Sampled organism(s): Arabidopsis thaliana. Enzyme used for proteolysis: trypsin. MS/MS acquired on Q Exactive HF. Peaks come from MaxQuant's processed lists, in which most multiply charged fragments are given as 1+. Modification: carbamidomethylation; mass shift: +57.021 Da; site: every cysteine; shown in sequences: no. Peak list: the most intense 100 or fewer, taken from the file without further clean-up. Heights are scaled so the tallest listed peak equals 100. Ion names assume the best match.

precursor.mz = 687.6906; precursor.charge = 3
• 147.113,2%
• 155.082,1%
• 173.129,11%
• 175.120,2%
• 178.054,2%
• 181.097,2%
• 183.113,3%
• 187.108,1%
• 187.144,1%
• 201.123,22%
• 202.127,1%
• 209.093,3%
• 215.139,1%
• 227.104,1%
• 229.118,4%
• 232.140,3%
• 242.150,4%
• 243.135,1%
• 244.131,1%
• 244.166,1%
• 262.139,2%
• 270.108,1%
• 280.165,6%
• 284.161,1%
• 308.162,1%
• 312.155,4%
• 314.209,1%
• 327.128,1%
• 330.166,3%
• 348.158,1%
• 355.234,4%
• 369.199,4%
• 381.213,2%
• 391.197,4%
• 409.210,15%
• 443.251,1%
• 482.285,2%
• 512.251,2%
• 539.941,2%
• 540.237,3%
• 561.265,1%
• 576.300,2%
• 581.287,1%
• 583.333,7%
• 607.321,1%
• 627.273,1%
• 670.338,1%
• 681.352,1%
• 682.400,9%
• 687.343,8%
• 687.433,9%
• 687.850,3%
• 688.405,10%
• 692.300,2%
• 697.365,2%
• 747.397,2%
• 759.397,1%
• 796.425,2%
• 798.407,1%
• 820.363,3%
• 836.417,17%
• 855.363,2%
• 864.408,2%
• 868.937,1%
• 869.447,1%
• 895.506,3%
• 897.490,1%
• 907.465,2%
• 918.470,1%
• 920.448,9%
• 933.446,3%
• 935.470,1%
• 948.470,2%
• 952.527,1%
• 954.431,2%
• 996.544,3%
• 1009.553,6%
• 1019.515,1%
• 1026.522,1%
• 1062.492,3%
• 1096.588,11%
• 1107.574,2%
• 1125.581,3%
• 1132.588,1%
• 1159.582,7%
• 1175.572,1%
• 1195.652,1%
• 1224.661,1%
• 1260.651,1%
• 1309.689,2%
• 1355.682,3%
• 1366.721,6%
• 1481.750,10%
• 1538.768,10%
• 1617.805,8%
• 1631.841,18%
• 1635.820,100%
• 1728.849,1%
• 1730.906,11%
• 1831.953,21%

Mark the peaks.
155.082  int(PG)
173.129  int(VT-CO)
175.120  y1
183.113  int(VT-H2O)
187.108  int(VS)
187.144  int(TL-CO)
201.123  int(VT)
202.127  int(VT) isotope
209.093  b2-NH3
215.139  int(TL)
232.140  y2
244.131  int(GVS)
270.108  int(PGN[Deamidated])
308.162  b3-NH3
314.209  int(VTL)
327.128  int(PGN[Deamidated]G)
369.199  y3
409.210  b4-NH3
482.285  y4
583.333  y5
682.400  y6
868.937  y20(2+)
895.506  y9
918.470  y21(2+)
952.527  y10
1009.553  y11
1096.588  y12
1195.652  y13
1309.689  y15
1366.721  y16
1481.750  y17
1538.768  y18
1617.805  y19-H2O
1635.820  y19

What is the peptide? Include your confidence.
* QPVTPGN[Deamidated]GGGVSGGGGVVTLHGR | confident

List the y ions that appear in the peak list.
y1, y2, y3, y4, y5, y6, y9, y10, y11, y12, y13, y15, y16, y17, y18, y19, y20 and y21.

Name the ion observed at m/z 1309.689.
The ion at m/z 1309.689 is y15, corresponding to the last 15 residues (GGVSGGGGVVTLHGR), charge 1+.

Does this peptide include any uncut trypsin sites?
No missed sites.